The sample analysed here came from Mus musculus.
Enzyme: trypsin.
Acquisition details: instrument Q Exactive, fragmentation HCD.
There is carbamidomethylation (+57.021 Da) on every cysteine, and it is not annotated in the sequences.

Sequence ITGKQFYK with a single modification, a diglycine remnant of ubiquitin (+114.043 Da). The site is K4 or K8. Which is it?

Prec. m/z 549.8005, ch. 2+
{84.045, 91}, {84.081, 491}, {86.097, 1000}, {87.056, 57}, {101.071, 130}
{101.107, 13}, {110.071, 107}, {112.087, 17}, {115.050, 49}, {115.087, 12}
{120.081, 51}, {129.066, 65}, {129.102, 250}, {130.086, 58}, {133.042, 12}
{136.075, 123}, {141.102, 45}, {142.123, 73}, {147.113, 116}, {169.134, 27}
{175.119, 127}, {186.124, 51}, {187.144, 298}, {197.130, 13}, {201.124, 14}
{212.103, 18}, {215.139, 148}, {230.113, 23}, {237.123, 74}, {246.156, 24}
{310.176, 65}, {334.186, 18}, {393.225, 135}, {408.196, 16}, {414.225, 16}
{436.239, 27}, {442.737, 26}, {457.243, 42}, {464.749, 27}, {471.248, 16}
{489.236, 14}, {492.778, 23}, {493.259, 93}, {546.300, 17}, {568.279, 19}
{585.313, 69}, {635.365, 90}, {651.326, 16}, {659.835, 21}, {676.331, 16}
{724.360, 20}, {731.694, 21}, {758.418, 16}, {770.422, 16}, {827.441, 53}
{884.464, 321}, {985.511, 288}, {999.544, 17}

The location is K4: ITGK(+114.04)QFYK. y1 at 147.113, y2 at 310.176 and y3 at 457.243 can be matched with the modification on K4, but not with it on K8.

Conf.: 99%
Peak assignments: 86.097 immonium L/I | 84.081 immonium K-NH3 | 884.464 y6 | 187.144 a2 | 985.511 y7 | 129.102 y1-H2O | 215.139 b2 | 101.071 immonium Q | 136.075 immonium Y | 147.113 y1 | 493.259 y7^2+ | 84.045 immonium Q-NH3 | 310.176 y2 | 130.086 y1-NH3 | 827.441 y5 | 120.081 immonium F | 457.243 y3 | 442.737 y6^2+ | 568.279 y4-NH3 | 414.225 y5^2+ | 101.107 immonium K | 197.130 b2-H2O